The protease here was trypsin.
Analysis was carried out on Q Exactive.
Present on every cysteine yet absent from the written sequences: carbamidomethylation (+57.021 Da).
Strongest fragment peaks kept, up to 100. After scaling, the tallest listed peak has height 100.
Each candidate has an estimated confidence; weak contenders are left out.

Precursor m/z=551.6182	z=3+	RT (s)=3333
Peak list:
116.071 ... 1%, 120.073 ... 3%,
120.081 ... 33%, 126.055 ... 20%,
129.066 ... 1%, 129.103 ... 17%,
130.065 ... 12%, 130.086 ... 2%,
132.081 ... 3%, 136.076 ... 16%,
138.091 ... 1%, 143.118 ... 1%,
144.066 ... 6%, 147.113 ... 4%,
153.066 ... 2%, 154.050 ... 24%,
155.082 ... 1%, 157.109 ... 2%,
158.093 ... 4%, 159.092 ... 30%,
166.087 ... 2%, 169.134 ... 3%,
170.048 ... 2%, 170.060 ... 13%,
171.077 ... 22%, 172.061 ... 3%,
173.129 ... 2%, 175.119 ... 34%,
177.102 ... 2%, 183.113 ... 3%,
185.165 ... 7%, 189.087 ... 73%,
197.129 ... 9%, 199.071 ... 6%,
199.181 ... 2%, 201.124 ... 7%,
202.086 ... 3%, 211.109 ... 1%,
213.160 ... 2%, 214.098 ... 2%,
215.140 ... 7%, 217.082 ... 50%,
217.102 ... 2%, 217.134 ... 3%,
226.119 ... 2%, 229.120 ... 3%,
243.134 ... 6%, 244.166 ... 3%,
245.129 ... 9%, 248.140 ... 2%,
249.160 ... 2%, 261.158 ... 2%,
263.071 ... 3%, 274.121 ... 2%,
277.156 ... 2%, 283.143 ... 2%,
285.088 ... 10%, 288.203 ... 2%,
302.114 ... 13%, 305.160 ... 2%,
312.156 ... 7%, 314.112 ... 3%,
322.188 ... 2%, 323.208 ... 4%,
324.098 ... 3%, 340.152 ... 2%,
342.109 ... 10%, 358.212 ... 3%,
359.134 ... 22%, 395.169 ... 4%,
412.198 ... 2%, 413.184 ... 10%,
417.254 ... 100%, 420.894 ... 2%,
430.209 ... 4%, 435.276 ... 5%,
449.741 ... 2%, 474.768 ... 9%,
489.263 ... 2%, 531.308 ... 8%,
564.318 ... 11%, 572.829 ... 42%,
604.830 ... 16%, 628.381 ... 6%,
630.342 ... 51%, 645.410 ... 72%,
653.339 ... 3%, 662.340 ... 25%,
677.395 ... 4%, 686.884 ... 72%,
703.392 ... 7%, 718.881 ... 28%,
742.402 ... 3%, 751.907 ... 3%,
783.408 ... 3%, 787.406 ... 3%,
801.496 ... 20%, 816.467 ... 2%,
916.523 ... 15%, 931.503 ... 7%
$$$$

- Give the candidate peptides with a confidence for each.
  SELDM(ox)LDIREIFR
ID confidence: 0.99

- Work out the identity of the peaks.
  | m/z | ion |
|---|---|
| 417.254 | y6 2+ |
| 189.087 | a2 |
| 686.884 | y11-CH4SO 2+ |
| 630.342 | y10-CH4SO 2+ |
| 217.082 | b2 |
| 572.829 | y9-CH4SO 2+ |
| 175.119 | y1 |
| 120.081 | F immonium |
| 718.881 | y11 2+ |
| 662.340 | y10 2+ |
| 604.830 | y9 2+ |
| 564.318 | y4 |
| 474.768 | y7 2+ |
| 531.308 | y8 2+ |
| 931.503 | y7-NH3 |
| 703.392 | y5-NH3 |
| 312.156 | b3-H2O |
| 199.071 | b2-H2O |
| 435.276 | y3 |
| 158.093 | y1-NH3 |
| 783.408 | y12 2+ |
| 653.339 | y10-H2O 2+ |
| 322.188 | y2 |
| 816.467 | y6-NH3 |
| 305.160 | y2-NH3 |
| 157.109 | y1-H2O |

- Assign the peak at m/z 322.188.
  Assignment for m/z 322.188: y2, i.e. the last 2 residues (FR), charge 1+.

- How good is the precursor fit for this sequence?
  The error is +5.3 ppm, given a calculated m/z of 551.6153.

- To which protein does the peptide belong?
  Annexin A6 (Anxa6, P14824), residues 282 to 294; the same sequence is also encoded elsewhere (other genes: 1).

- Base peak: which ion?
  The peak at m/z 417.254 is assigned to y6 2+, which represents the last 6 residues (IREIFR), charge 2+.